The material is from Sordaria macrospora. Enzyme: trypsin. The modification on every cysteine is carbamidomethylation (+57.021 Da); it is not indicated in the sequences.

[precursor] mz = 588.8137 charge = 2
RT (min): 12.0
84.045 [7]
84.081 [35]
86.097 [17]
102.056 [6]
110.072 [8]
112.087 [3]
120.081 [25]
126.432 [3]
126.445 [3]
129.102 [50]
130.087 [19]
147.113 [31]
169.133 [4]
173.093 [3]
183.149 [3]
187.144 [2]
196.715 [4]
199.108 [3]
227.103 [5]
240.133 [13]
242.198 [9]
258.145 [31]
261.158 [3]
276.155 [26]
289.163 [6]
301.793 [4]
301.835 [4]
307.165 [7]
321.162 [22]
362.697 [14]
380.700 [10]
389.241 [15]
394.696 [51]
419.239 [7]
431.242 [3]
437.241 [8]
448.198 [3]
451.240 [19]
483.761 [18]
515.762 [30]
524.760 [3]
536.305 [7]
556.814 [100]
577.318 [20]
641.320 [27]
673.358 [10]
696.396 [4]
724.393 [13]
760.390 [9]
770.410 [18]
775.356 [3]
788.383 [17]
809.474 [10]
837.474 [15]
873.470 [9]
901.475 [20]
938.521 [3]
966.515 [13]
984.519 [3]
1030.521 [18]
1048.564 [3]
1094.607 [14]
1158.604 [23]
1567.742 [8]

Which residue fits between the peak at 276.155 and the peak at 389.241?
The interval measures 113.086 and matches leucine or isoleucine (L/I), residue mass 113.084.

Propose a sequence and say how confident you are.
  RIM[+15.9949]SHFLEK [almost certain]

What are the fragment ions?
immonium E-H2O at 84.045 | immonium K-NH3 at 84.081 | immonium L/I at 86.097 | immonium E at 102.056 | immonium H at 110.072 | immonium R-NH3 at 112.087 | immonium F at 120.081 | y1-H2O at 129.102 | y1-NH3 at 130.087 | y1 at 147.113 | a2 at 242.198 | y2-H2O at 258.145 | internal-FL at 261.158 | y2 at 276.155 | b5++ at 321.162 | y6++ at 380.700 | y3 at 389.241 | b6++ at 394.696 | b7++ at 451.240 | b8++ at 515.762 | y4 at 536.305 | precursor-CH4SO++ at 556.814 | b5-CH4SO at 577.318 | b5 at 641.320 | y5 at 673.358 | b6-CH4SO at 724.393 | y6 at 760.390 | b6 at 788.383 | b7-CH4SO at 837.474 | a7 at 873.470 | b7 at 901.475 | b8-CH4SO at 966.515 | b8 at 1030.521

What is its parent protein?
5-oxoprolinase (SMACR_03136, A0A8S8ZXX1), residues 54 to 62.

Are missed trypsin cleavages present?
Yes, 1; the enzyme did not cut after R1.

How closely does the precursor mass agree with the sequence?
The calculated m/z is 588.8133, so the error is +0.6 ppm.

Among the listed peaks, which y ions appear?
y1, y2, y3, y4, y5 and y6.